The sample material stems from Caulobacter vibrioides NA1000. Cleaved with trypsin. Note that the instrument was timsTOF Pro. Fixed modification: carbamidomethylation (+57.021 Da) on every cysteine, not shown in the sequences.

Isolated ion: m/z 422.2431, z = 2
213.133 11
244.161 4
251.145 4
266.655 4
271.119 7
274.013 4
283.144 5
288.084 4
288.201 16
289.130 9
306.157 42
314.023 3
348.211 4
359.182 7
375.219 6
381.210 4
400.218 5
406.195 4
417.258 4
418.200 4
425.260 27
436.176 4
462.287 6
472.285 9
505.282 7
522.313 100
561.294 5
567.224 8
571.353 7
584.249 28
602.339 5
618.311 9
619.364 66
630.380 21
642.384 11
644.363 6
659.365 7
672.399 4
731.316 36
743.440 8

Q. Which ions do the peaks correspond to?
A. y2 (288.201), y3 (425.260), y4 (522.313), y5 (619.364), y4-NH3 (505.282), y5-NH3 (602.339)

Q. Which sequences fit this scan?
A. (pyro)-QLPPHLR
Conf.: 0.95
Not ruled out: none found

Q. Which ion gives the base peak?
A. m/z 522.313 corresponds to y4, i.e. the last 4 residues (PHLR), charge 1+.

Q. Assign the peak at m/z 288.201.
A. Peak at m/z 288.201, assigned y2: the last 2 residues (LR), charge 1+.

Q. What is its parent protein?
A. Membrane fusion protein (MFP) family protein (rsaE, A0A0H3C6E1), residues 391 to 397.